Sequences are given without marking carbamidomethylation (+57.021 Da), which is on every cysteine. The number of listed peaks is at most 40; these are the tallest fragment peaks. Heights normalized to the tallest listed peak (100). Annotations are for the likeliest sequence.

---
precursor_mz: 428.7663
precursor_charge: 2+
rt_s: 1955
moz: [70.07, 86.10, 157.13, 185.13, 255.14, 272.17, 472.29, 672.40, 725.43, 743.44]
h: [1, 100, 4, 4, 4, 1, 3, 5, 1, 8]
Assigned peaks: y2 at 272.17 | y6 at 672.40 | y7 at 743.44 | b2 at 185.13 | y2-NH3 at 255.14 | y7-H2O at 725.43 | a2 at 157.13 | P immonium at 70.07 | L/I immonium at 86.10
Proposed peptides:
1) LASVLTPR (prob. 0.85)
Chemical formula: C38H69N11O11 | Calculated mass: 855.5178 Da | Precursor mass error: +0.3 ppm | Backbone bonds with an ion: 3 of 7 | Neutral mass: 855.518 Da | Residues whose order the peaks leave open: S3-T6, P7-R8

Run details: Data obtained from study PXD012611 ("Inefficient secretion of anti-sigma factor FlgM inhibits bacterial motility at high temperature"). Taxonomy: Escherichia coli. Conditions of this sample: run type: fraction series; material: cells; pool: peptides of all growth temperatures (37°C and 42°C); extract: high pH reversed-phase peptide fraction. The protease used was trypsin. Note that the instrument was Q Exactive.